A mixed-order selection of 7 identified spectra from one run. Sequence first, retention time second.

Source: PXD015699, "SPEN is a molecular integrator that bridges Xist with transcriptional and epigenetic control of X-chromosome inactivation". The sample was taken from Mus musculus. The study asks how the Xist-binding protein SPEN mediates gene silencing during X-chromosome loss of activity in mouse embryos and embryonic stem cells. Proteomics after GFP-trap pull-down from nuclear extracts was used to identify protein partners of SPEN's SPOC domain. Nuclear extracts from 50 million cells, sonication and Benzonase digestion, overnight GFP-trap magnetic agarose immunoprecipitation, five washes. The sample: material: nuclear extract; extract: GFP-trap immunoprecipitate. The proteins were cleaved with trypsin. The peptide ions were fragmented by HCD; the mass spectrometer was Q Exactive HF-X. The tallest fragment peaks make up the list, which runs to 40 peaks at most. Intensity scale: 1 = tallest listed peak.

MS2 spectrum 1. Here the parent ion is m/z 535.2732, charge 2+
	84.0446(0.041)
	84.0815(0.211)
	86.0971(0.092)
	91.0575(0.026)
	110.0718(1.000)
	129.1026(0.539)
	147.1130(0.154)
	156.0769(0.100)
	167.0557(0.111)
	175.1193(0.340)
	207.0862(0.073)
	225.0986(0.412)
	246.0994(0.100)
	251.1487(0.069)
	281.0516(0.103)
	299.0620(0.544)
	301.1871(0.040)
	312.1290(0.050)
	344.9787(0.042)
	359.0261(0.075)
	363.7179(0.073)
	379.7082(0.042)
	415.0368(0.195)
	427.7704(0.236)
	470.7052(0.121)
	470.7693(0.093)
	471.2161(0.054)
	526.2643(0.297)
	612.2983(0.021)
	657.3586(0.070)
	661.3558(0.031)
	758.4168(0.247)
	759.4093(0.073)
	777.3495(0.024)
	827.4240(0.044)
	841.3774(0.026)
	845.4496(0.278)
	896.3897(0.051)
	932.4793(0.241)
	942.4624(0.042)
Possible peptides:
  HSSPSGTVAAR, probability 0.99
Peaks accounted for: 110.0718 = H immonium, 175.1193 = y1, 207.0862 = b2-18, 225.0986 = b2, 312.1290 = b3, 379.7082 = y8^2, 526.2643 = p-18^2, 661.3558 = y7, 758.4168 = y8, 845.4496 = y9, 932.4793 = y10
Eluted at 17.3 min

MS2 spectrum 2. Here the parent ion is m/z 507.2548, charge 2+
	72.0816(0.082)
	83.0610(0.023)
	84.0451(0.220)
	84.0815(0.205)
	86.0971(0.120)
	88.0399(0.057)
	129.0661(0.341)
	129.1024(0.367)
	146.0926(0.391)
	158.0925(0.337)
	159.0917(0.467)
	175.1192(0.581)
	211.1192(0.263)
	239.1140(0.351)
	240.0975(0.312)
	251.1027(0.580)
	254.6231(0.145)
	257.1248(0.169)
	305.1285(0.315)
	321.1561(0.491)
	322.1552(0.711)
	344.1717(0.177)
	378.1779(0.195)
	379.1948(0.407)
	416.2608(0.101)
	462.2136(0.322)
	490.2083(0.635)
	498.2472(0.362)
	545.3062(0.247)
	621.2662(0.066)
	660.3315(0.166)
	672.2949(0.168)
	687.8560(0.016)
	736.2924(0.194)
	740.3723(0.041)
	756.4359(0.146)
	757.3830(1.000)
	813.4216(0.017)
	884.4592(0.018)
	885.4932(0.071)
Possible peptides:
  QQPDEQLR, probability 0.99
Peaks accounted for: 84.0451 = E-18 immonium, 86.0971 = L/I immonium, 88.0399 = D immonium, 158.0925 = y1-17, 175.1192 = y1, 239.1140 = b2-18, 240.0975 = b2-17, 257.1248 = b2, 322.1552 = y5-17^2, 379.1948 = y6^2, 416.2608 = y3, 498.2472 = p-18^2, 545.3062 = y4, 660.3315 = y5, 757.3830 = y6
Eluted at 24.0 min

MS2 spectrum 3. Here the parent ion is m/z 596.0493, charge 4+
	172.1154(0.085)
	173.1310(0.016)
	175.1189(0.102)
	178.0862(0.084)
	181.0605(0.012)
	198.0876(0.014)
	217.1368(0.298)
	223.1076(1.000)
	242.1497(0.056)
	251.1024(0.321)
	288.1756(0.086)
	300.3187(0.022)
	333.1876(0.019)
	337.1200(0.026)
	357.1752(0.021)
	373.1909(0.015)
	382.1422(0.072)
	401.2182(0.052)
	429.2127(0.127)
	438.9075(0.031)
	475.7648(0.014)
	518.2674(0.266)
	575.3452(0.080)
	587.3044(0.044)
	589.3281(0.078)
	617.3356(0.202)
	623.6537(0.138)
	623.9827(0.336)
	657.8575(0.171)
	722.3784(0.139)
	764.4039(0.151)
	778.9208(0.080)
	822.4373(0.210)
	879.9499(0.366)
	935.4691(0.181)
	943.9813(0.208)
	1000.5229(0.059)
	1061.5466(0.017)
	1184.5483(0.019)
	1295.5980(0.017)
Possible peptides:
  SYMLQDSLEHVQLFDLMRR, probability 0.99
Peaks accounted for: 175.1189 = y1, 223.1076 = a2, 242.1497 = internal-LQ, 251.1024 = b2, 288.1756 = y4^2, 357.1752 = internal-LQD, 373.1909 = internal-MLQ, 382.1422 = b3, 438.9075 = y10^3, 475.7648 = y7^2, 575.3452 = y4, 589.3281 = y9^2, 657.8575 = y10^2, 722.3784 = y11^2, 778.9208 = y12^2, 822.4373 = y13^2, 879.9499 = y14^2, 935.4691 = y15-17^2, 943.9813 = y15^2, 1000.5229 = y16^2, 1061.5466 = y8-17
Eluted at 80.3 min

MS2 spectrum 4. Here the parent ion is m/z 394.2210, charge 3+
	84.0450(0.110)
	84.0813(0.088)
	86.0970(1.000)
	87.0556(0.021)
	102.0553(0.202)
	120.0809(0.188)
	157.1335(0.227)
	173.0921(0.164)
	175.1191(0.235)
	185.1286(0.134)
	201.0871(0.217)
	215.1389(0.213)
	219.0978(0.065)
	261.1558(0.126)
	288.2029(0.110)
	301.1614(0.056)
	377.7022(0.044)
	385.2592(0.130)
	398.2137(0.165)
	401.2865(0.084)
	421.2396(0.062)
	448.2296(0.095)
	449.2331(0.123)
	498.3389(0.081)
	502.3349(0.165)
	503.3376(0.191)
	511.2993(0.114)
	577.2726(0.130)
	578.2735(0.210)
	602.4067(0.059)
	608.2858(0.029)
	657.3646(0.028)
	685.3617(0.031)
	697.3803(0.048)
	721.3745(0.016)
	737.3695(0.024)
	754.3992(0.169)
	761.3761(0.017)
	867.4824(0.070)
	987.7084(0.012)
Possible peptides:
  LAELGWLHNK, probability 0.99
Peaks accounted for: 84.0450 = E-18 immonium, 84.0813 = K-17 immonium, 86.0970 = L/I immonium, 87.0556 = N immonium, 102.0553 = E immonium, 157.1335 = a2, 173.0921 = internal-AE-28, 185.1286 = b2, 201.0871 = internal-AE, 261.1558 = y2, 377.7022 = y6^2, 398.2137 = y3, 511.2993 = y4, 697.3803 = y5, 737.3695 = y6-17, 754.3992 = y6, 867.4824 = y7
Probable second peptide in the scan: RGSFEVTLLR/3 at m/z 393.23, with 175.1191 = y1, 288.2029 = y2, 301.1614 = b3, 401.2865 = y3, 448.2296 = b4, 502.3349 = y4, 577.2726 = b5
Eluted at 48.7 min

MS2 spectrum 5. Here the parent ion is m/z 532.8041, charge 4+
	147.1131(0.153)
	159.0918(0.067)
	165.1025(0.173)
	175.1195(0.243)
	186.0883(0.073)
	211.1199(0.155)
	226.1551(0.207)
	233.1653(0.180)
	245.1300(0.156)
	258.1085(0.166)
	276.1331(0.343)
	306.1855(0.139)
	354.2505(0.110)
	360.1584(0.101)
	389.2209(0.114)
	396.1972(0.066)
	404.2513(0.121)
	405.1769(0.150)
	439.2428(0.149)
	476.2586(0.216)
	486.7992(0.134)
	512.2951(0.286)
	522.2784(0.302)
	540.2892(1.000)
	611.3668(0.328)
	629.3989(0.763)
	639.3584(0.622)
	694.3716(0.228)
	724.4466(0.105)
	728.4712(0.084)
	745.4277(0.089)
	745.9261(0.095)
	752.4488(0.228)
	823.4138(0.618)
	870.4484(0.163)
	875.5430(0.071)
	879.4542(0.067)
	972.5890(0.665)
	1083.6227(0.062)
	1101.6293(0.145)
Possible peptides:
  ARPNTVIFQEPFVPKKEK, probability 0.99
Peaks accounted for: 147.1131 = y1, 211.1199 = b2-17, 226.1551 = internal-PK, 245.1300 = internal-PF, 258.1085 = internal-QE, 276.1331 = internal-FQ, 354.2505 = internal-PKK, 389.2209 = internal-IFQ, 404.2513 = y3, 405.1769 = internal-FQE, 439.2428 = b4, 486.7992 = y8^2, 512.2951 = a5, 522.2784 = b5-18, 540.2892 = b5, 611.3668 = a6, 629.3989 = y5, 639.3584 = b6, 724.4466 = a7, 728.4712 = y6, 745.4277 = y12^2, 745.9261 = y12^2 M+1, 752.4488 = b7, 875.5430 = y7, 972.5890 = y8, 1083.6227 = y9-18, 1101.6293 = y9
Eluted at 41.9 min

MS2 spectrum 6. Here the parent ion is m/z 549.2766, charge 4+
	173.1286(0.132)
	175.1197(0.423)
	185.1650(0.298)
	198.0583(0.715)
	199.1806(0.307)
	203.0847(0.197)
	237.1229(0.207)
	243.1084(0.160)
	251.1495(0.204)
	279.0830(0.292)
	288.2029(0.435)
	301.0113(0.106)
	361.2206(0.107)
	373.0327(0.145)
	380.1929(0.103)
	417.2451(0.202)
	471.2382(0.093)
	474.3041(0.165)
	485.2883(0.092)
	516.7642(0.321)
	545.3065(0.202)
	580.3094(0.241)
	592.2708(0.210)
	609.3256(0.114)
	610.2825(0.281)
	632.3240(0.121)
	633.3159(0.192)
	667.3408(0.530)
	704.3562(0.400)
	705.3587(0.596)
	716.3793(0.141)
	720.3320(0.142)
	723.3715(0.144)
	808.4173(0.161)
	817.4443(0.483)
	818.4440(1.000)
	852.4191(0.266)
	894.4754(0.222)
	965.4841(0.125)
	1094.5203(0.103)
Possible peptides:
  LHEETLTYLNQGQSYEIR, probability 0.99
Peaks accounted for: 175.1197 = y1, 251.1495 = b2, 288.2029 = y2, 380.1929 = b3, 417.2451 = y3, 580.3094 = y4, 592.2708 = b5-18, 610.2825 = b5, 667.3408 = y5, 705.3587 = b6-18, 723.3715 = b6, 852.4191 = y7, 1094.5203 = y9
Probable second peptide in the scan: MM[Oxidation]LDDIVSR/2 at m/z 548.26, with 279.0830 = b2, 361.2206 = y3, 474.3041 = y4, 704.3562 = y6, 817.4443 = y7
Eluted at 55.4 min

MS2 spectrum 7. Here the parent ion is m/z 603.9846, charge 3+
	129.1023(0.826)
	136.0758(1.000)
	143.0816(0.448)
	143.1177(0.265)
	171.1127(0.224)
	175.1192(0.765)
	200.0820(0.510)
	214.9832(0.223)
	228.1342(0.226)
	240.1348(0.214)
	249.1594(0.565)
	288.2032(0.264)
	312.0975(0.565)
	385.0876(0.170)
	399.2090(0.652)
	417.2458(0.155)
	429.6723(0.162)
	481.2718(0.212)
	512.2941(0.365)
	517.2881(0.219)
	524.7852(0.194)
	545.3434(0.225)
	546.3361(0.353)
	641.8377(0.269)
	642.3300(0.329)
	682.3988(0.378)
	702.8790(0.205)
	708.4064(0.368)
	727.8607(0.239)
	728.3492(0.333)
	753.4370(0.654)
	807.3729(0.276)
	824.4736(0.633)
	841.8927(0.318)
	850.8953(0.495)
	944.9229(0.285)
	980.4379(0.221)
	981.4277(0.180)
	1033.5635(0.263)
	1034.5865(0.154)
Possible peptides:
  LYEKENPDIYKELR, probability 0.99
Peaks accounted for: 136.0758 = Y immonium, 175.1192 = y1, 249.1594 = a2, 288.2032 = y2, 417.2458 = y3, 517.2881 = y8^2, 545.3434 = y4, 702.8790 = y11^2, 708.4064 = y5, 1033.5635 = y8
Eluted at 41.2 min